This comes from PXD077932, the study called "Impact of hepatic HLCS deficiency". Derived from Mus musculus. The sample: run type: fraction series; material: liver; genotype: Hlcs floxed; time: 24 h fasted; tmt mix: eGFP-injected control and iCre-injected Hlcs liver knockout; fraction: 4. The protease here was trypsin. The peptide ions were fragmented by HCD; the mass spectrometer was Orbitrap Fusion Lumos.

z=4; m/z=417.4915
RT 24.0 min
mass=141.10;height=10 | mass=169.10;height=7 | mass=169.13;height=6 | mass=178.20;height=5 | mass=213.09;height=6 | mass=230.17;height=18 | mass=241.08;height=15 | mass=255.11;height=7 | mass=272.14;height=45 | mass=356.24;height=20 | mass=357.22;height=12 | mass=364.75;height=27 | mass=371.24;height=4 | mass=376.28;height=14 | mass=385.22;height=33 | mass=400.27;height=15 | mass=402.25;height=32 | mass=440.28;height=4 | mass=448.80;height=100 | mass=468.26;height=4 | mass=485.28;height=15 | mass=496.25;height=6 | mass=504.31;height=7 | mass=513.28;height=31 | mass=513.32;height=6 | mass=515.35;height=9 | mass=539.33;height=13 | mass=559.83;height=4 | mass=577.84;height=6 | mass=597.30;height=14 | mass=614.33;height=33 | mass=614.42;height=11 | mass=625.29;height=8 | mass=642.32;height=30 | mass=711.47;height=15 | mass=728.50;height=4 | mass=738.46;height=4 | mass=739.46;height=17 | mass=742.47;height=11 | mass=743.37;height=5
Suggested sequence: RDLQEEPAPVRK[+229.1629], 99%
Modifications: a TMT 6/10/11-plex tag on K12 | Molecular formula: C69[13C]4H124N21[15N]O22 | Calculated monoisotopic mass: 1665.9365 Da | Intensity explained: 78% | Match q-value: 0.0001 | Protein: Leucine-rich PPR motif-containing protein, mitochondrial (Lrpprc, Q6PB66) | Protein positions: 66-77 | Species: Mus musculus
Fragment ions:
376.28 y1
728.50 y4
364.75 y4^2
400.27 y5^2
448.80 y6^2
513.32 y7^2
577.84 y8^2
272.14 b2
385.22 b3
513.28 b4
642.32 b5
515.35 y2-17
614.42 y3-17
711.47 y4-17
356.24 y4-17^2
440.28 y6-17^2
504.31 y7-18^2
255.11 b2-17
496.25 b4-17
625.29 b5-17
357.22 a3
485.28 a4
614.33 a5
141.10 int PA-28
169.10 int PA
230.17 tag ion